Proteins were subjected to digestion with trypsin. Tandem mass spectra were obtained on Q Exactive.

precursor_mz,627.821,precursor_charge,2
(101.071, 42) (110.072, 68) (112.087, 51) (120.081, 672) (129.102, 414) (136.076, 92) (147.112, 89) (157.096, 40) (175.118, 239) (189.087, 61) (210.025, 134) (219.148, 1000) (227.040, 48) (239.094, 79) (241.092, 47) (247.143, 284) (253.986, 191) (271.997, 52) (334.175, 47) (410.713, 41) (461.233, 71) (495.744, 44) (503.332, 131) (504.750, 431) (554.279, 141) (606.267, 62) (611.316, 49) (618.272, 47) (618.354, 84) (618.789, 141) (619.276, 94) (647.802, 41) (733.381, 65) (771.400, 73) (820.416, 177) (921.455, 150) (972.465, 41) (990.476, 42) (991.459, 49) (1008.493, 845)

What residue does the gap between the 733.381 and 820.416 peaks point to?
The gap equals 87.035 and corresponds to serine (S), which has a residue mass of 87.032.

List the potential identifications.
FVSTSDDKSLR 99%

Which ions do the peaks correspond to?
175.118	y1
503.332	y4
618.354	y5
733.381	y6
820.416	y7
410.713	y7 2+
921.455	y8
461.233	y8 2+
1008.493	y9
504.750	y9 2+
554.279	y10 2+
247.143	b2
334.175	b3
990.476	y9-H2O
991.459	y9-NH3
495.744	y9-H2O 2+
619.276	b6-H2O
219.148	a2
189.087	internal ST
112.087	R-NH3 immonium
120.081	F immonium

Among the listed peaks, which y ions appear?
y1, y4, y5, y6, y7, y8, y9 and y10.